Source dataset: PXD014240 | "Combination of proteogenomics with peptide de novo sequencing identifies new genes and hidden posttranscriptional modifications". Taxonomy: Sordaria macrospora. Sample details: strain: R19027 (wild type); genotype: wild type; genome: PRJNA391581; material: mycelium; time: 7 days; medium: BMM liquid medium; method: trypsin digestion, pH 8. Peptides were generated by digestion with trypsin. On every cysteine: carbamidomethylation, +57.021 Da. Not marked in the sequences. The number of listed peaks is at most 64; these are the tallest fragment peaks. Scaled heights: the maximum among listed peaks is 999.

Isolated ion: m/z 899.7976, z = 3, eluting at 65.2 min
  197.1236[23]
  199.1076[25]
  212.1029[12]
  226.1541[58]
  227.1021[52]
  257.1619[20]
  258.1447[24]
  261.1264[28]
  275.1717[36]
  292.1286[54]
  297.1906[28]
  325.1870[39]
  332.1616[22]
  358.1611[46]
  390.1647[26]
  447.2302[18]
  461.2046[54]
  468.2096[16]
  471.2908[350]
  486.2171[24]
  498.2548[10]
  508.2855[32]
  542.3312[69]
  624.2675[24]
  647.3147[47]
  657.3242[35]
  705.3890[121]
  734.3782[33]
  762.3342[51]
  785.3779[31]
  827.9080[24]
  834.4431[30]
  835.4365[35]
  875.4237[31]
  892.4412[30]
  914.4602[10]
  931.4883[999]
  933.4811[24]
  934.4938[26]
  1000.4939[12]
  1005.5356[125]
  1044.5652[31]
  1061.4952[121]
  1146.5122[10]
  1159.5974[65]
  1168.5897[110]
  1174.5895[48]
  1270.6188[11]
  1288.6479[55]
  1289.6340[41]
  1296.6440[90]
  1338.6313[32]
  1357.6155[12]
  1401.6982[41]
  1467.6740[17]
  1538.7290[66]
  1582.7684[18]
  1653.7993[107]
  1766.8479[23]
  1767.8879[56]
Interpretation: APKPNPETGLYQLEDIPEYAPVQK, 0.99
Modified residues: none | Error: +0.5 ppm | Explained intensity: 77% | Bond coverage: 17 of 23 | Organism: Sordaria macrospora | Measured neutral mass: 2696.371 Da | Stretches of unproven order: A1-K3, P4-N5, P6-E7, P21-V22, Q23-K24
Annotated peaks: 275.1717 y(2) | 471.2908 y(4) | 542.3312 y(5) | 705.3890 y(6) | 834.4431 y(7) | 931.4883 y(8) | 1044.5652 y(9) | 1159.5974 y(10) | 1288.6479 y(11) | 1401.6982 y(12) | 297.1906 b(3) | 508.2855 b(5) | 734.3782 b(7) | 835.4365 b(8) | 892.4412 b(9) | 1005.5356 b(10) | 1168.5897 b(11) | 1296.6440 b(12) | 1653.7993 b(15) | 257.1619 y(2)-H2O | 258.1447 y(2)-NH3 | 914.4602 y(8)-NH3 | 1270.6188 y(11)-H2O | 875.4237 b(9)-NH3 | 199.1076 int PE-CO | 212.1029 int PN | 226.1541 int PK | 227.1021 int PE | 292.1286 int YQ | 325.1870 int PVQ | 358.1611 int LED | 390.1647 int PEY | 486.2171 int QLED | 498.2548 int PETGL | 657.3242 int PEYAPV
Apparently also in the isolation window: IM(ox)AEYIWIDAEGNTR, charge 2, m/z 899.42; its peaks: 261.1264 b(2) | 332.1616 b(3) | 447.2302 y(4) | 461.2046 b(4) | 624.2675 b(5) | 762.3342 y(7) | 1061.4952 y(9)